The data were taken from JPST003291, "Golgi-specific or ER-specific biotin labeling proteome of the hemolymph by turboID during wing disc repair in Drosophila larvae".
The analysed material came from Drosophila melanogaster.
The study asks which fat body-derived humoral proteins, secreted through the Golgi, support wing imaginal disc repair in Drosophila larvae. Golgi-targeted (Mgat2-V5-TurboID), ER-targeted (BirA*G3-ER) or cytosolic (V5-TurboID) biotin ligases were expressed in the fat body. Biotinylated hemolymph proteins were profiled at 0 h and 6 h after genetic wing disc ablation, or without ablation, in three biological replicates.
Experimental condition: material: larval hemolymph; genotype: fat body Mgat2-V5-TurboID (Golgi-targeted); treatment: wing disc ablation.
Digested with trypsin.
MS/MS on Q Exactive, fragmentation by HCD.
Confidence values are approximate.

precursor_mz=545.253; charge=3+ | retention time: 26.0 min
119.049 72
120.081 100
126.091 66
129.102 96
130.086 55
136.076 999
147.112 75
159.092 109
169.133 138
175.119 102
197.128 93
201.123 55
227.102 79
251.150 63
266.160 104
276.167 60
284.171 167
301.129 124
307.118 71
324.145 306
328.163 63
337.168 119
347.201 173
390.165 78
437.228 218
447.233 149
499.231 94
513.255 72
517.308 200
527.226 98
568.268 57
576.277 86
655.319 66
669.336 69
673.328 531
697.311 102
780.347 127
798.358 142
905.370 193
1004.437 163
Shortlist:
#1 WHLMETYPEYHK (99%)
Elemental formula: C77H104N18O20S; Share of listed intensity explained: 70%; Cleavages seen: 10 of 11; Protein's organism: Drosophila melanogaster; Observed mass: 1632.737 Da; Cleavage: one end was not made by the enzyme; Residues whose order the peaks leave open: W1-H2
Assignments: 129.102 (y(1)-H2O) | 130.086 (y(1)-NH3) | 136.076 (immonium Y) | 147.112 (y(1)) | 159.092 (immonium W) | 227.102 (internal PE) | 251.150 (internal HL) | 266.160 (y(2)-H2O) | 284.171 (y(2)) | 301.129 (internal YH) | 324.145 (b(2)) | 328.163 (y(5)-H2O^2) | 337.168 (y(5)^2) | 390.165 (internal YPE) | 437.228 (b(3)) | 447.233 (y(3)) | 527.226 (internal PEYH) | 568.268 (b(4)) | 576.277 (y(4)) | 655.319 (y(5)-H2O) | 673.328 (y(5)) | 697.311 (b(5)) | 780.347 (b(6)-H2O) | 798.358 (b(6))